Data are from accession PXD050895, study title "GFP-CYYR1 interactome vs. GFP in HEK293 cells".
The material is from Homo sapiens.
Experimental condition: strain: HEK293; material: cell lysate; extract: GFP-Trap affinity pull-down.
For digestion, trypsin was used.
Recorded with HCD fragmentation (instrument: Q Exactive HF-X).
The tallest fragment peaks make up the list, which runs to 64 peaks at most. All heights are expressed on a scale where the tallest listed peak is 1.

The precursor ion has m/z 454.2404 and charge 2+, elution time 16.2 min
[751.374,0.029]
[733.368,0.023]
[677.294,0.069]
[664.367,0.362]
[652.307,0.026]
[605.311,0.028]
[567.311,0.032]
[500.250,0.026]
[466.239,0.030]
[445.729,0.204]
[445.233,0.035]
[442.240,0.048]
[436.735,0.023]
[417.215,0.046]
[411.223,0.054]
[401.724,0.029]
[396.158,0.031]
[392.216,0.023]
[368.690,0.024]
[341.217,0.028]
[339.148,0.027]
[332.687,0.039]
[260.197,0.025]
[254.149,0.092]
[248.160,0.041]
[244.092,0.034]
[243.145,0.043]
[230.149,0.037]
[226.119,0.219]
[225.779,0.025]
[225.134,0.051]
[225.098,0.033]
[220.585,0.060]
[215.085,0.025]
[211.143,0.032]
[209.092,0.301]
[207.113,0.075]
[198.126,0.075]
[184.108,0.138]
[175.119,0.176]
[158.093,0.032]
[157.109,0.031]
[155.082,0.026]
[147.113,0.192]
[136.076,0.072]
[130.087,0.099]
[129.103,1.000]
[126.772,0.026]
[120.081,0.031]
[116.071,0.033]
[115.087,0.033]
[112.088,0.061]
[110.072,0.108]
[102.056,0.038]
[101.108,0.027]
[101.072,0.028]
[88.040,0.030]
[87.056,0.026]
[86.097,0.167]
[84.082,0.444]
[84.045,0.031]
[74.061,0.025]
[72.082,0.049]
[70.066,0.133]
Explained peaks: 72.08 imm(V); 84.05 imm(E-H2O); 101.07 imm(Q); 102.06 imm(E); 112.09 imm(R-NH3); 136.08 imm(Y); 157.11 y1-H2O; 158.09 y1-NH3; 175.12 y1; 442.24 b4; 445.23 prec-H2O^2+; 445.73 prec-NH3^2+; 466.24 y3; 605.31 b5; 652.31 y5; 733.37 b6; 751.37 y6
Possible peptides:
1. RVGEYQR (0.90)
Modifications: none
Monoisotopic mass: 906.4672 Da
Error: -1.0 ppm
Intensity explained: 17%
Cleavages seen: 5 of 6
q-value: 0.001
Organism: Homo sapiens
Observed mass: 906.466 Da
Stretches of unproven order: G3-E4